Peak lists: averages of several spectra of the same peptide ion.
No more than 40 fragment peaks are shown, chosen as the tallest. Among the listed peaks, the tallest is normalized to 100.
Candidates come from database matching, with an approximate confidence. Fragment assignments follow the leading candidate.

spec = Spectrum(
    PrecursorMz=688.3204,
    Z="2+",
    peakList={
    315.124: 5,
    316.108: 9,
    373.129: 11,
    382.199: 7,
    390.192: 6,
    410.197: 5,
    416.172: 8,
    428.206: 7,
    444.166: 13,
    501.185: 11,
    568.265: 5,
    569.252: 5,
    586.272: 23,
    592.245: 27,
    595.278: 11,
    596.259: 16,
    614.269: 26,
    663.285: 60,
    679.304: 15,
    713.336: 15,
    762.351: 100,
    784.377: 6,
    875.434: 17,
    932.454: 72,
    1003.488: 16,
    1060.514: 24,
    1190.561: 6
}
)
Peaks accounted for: 390.192: y4, 592.245: y6, 663.285: y7, 762.351: y8, 875.434: y9, 932.454: y10, 1003.488: y11, 1060.514: y12, 595.278: y13^2+, 316.108: b3, 373.129: b4, 444.166: b5, 501.185: b6, 614.269: b7, 713.336: b8, 784.377: b9, 586.272: y13-H2O^2+, 596.259: b7-H2O, 416.172: a5, 679.304: p-H2O^2+, 315.124: int(EGAG)
Best hit: GEEGAGIVASDADGK
Certainty: very strong
Mods: none
Elemental formula: C55H90N16O25
Bond coverage: 9 of 14
Stretches of unproven order: G1-E2, S10-D11, A12-K15

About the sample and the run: Taxonomy: Zea mays. Fragmented using CID.